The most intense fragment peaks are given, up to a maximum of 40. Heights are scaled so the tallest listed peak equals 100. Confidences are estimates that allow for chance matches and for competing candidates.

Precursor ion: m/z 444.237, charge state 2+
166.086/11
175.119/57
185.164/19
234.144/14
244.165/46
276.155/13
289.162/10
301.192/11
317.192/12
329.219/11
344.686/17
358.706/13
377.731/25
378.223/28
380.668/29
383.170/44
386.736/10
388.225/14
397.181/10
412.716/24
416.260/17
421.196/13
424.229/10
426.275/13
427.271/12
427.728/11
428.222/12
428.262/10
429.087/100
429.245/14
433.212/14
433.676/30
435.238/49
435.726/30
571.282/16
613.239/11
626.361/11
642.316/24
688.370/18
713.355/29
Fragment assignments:
* 175.119 = y1 +R
* 317.192 = y3 +AA
* 571.282 = b5
* 642.316 = b6 +A
* 713.355 = b7 +A
* 428.222 = y4-H2O
* 424.229 = b4-H2O
* 435.726 = prec-NH3++
Putative IDs:
1. RVGEEAAR, probability 90%
Formula: C35H62N14O13 | Explained intensity: 22% | Cleavages seen: 3 of 7

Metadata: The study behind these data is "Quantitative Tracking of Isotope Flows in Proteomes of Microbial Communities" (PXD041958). Chemoautotrophic acid mine drainage biofilms grown in laboratory bioreactors with (15NH4)2SO4 as nitrogen source; whole-cell protein extract digested and analysed by LC-MS/MS on an LTQ Orbitrap Velos with Orbitrap MS2. Conditions of this sample: organism: acid mine drainage microbial community; material: biofilm; time: time point 0; setting: laboratory bioreactor, 40 °C, aerobic. Digested with trypsin. Mass spectrometer LTQ Orbitrap Velos, fragmentation CID.